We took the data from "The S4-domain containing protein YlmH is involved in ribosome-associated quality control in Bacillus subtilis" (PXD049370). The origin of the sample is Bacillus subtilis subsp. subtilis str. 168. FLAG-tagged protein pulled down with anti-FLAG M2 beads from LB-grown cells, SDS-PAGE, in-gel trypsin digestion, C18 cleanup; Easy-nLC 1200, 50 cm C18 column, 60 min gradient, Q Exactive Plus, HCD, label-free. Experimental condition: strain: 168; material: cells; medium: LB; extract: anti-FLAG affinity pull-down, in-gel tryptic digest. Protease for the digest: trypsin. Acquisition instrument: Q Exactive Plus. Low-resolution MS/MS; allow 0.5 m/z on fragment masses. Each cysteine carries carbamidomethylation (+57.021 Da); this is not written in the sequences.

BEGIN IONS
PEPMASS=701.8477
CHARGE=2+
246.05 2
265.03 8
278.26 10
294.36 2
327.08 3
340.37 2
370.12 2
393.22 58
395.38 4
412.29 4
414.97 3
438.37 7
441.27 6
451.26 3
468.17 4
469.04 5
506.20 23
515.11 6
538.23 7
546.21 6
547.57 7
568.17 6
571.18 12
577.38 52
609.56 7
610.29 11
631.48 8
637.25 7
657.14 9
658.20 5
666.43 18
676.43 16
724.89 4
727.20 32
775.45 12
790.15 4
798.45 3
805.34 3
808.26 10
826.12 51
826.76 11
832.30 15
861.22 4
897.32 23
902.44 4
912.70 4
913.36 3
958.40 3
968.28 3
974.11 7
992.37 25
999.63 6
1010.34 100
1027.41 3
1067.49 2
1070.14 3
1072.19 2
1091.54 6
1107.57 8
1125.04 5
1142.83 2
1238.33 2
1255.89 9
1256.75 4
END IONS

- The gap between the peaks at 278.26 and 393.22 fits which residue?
  It works out to 114.96, which fits aspartate (D) (residue mass 115.03).

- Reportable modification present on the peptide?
  Yes, list cyclisation to pyroglutamate on the N-terminus.

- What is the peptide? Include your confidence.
  (pyro)-QTVDGSGVVAIDMK
Confidence: 0.99
Other possibilities: n/a

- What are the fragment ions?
  y2 (278.26); y3 (393.22); y4 (506.20); y5 (577.38); y6 (676.43); y7 (775.45); y8 (832.30); y11 (1091.54); y11 2+ (546.21); b6 (571.18); b8 (727.20); b9 (826.12); b10 (897.32); b11 (1010.34); y9-NH3 (902.44); y10-H2O (958.40); b7-H2O (610.29); b9-H2O (808.26); b11-H2O (992.37); b12-H2O (1107.57)

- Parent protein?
  Methyl-accepting chemotaxis protein TlpA (tlpA, P39216), residues 171 to 184.

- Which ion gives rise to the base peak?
  The peak at m/z 1010.34 comes from b11, that is, the first 11 residues (QTVDGSGVVAI), charge 1+.